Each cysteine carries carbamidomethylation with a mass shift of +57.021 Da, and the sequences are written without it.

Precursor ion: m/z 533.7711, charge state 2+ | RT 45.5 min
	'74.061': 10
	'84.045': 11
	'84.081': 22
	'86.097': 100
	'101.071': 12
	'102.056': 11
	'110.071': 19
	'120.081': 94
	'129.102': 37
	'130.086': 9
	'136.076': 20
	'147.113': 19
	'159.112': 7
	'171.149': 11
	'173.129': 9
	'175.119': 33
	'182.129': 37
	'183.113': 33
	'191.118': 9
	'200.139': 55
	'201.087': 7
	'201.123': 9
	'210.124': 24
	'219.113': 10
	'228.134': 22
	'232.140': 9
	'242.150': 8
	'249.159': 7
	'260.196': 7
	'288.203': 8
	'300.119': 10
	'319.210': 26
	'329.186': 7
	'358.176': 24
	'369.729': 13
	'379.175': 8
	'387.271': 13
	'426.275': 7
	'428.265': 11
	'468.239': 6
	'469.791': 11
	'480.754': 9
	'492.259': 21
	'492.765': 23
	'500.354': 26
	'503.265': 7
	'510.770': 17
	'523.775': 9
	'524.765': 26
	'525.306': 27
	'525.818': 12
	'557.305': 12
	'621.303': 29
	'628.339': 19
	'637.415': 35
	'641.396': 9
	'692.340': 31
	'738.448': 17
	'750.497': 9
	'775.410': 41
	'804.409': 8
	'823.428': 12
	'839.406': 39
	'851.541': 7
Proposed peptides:
1) QVFAELM(+15.99)GR (0.99)
PTMs: oxidation on M7
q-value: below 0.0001
Observed mass: 1065.528 Da
Order not fixed by the main ion series: Q1-V2
Annotated peaks: 86.097 L/I immonium; 120.081 F immonium; 200.139 a2; 775.410 y7-CH4SO; 839.406 y7; 175.119 y1; 692.340 y6; 621.303 y5; 524.765 p-H2O²⁺; 210.124 b2-H2O; 358.176 b3-NH3; 228.134 b2; 492.259 y4; 628.339 y6-CH4SO; 557.305 y5-CH4SO; 101.071 a1; 428.265 y4-CH4SO; 84.045 E-H2O immonium; 102.056 E immonium; 219.113 int. FA; 191.118 int. FA-CO; 232.140 y2; 379.175 y3; 201.087 int. AE

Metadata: The origin of the sample is Nasonia vitripennis. Protease: trypsin. Tandem mass spectra were obtained on Q Exactive HF.